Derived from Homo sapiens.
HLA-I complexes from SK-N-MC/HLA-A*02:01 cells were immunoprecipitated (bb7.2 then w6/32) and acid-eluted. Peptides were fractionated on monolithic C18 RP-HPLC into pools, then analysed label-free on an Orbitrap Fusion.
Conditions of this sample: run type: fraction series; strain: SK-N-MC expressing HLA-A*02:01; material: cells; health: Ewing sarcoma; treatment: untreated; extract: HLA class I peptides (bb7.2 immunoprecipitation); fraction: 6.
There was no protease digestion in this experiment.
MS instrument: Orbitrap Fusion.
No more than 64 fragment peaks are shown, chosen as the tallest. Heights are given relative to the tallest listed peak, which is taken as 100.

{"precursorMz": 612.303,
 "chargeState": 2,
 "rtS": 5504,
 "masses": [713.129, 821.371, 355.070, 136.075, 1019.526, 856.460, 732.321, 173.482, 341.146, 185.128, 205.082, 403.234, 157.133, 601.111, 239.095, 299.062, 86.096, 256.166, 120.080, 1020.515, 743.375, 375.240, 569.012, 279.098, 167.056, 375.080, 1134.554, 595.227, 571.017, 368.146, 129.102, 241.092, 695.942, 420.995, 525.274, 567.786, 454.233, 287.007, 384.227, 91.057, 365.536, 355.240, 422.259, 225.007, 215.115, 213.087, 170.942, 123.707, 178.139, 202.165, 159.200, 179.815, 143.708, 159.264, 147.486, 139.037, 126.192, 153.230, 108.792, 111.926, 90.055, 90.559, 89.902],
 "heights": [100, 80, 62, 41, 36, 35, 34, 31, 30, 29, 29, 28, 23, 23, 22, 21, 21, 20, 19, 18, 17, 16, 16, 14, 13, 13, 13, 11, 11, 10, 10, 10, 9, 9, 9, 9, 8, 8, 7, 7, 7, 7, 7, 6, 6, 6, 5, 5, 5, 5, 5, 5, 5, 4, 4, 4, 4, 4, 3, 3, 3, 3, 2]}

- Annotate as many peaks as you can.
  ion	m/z
y1	90.055
y2	205.082
y3	368.146
y7	821.371
b2	185.128
b3	256.166
b4	403.234
b7	743.375
b8	856.460
b9	1019.526
b10	1134.554
a2	157.133
a4	375.240
int PDQ	341.146
int PDQL	454.233
int PDQLYD	732.321
immonium L/I	86.096
immonium F	120.080
immonium Y	136.075

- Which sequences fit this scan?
  ALAFPDQLYDA - confident, 99%